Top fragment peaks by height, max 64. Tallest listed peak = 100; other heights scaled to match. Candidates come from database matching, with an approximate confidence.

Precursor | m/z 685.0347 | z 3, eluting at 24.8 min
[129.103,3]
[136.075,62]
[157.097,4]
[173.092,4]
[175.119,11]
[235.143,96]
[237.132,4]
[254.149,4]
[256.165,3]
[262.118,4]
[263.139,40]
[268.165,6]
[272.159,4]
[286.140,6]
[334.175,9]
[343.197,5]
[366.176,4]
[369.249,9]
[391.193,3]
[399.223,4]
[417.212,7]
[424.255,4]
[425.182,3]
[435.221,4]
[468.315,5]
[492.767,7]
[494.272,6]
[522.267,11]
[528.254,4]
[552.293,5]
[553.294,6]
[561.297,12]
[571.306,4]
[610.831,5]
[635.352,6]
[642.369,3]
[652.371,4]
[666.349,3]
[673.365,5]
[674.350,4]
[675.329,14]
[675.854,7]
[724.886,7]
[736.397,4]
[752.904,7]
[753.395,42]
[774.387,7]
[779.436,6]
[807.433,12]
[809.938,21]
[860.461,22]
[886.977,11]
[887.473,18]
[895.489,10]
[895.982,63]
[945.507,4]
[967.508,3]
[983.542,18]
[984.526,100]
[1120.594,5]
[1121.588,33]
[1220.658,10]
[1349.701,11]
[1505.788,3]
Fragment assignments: y1 +R 175.119, y3 +TN[Deamidated] 391.193, y4 +H 528.254, y5 +F 675.329, y6 +V 774.387, y7 +L 887.473, y8 +P 984.526, y8 2+ 492.767, y9 +H 1121.588, y9 2+ 561.297, y10 +V 1220.658, y10 2+ 610.831, y11 +E 1349.701, y12 2+ +V 724.886, y13 +G 1505.788, y13 2+ 753.395, y14 2+ +L 809.938, y15 2+ +T 860.461, y16 2+ +A 895.982, y17 2+ +V 945.507, b2 +YV 263.139, b3 +A 334.175, b4 +T 435.221, y8-NH3 967.508, y9-H2O 2+ 552.293, y11-H2O 2+ 666.349, y16-H2O 2+ 886.977, b4-H2O 417.212, a2 235.143, int GV-CO 129.103, int GV 157.097, int AT 173.092, int VH 237.132, int VAT-H2O 254.149, int VAT 272.159, int GVE 286.140, int ATLG 343.197, int EVH 366.176, int LGVE 399.223, Imm-Y 136.075
Matches:
* YVATLGVEVHPLVFHTN[Deamidated]R (firm, 99%)
Modified residues: deamidation on N17
Precursor error: +1.5 ppm
Backbone bonds with an ion: 16 of 17

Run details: The sample comes from Homo sapiens. Cleavage enzyme: trypsin. Fragmentation | HCD.